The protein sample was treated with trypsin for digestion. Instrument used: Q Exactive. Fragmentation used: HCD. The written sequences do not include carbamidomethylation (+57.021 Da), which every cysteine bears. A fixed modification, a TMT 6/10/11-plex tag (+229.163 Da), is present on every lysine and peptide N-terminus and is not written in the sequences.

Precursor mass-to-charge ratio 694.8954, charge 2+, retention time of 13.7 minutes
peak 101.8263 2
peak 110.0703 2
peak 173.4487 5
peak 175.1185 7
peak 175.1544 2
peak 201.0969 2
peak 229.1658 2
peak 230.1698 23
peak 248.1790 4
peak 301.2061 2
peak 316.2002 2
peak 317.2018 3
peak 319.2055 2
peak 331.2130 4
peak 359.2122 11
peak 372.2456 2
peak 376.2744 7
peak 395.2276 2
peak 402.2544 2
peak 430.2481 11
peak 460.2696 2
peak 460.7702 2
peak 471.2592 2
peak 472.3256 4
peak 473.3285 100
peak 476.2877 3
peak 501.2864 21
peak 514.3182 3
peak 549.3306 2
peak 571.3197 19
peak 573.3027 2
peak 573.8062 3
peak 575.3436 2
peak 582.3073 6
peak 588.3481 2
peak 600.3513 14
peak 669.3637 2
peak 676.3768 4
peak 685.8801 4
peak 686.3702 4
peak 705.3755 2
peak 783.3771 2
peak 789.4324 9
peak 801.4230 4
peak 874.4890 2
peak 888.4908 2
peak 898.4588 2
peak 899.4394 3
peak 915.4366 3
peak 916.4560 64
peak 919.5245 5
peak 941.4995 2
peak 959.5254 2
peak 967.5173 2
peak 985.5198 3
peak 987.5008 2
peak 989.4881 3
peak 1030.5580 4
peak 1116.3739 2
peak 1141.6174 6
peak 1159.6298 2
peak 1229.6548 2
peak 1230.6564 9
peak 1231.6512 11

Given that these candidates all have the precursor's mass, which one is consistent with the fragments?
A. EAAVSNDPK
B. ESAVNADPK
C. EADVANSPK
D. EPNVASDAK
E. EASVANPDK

The answer is A. The b and y ion matches total 13 for A, 7 for B, 7 for C, 4 for D and 7 for E.

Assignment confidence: very strong, 99%
Fragment annotation: 230.1698 = tag ion | 331.2130 = a1 | 359.2122 = b1 | 376.2744 = y1 | 402.2544 = a2 | 430.2481 = b2 | 471.2592 = y7-H2O²⁺ | 473.3285 = y2 | 501.2864 = b3 | 571.3197 = y3-NH3 | 588.3481 = y3 | 600.3513 = b4 | 669.3637 = b5-H2O | 685.8801 = parent-H2O²⁺ | 686.3702 = parent-NH3²⁺ | 789.4324 = y5 | 801.4230 = b6 | 888.4908 = y6 | 898.4588 = b7-H2O | 899.4394 = b7-NH3 | 916.4560 = b7 | 959.5254 = y7 | 1030.5580 = y8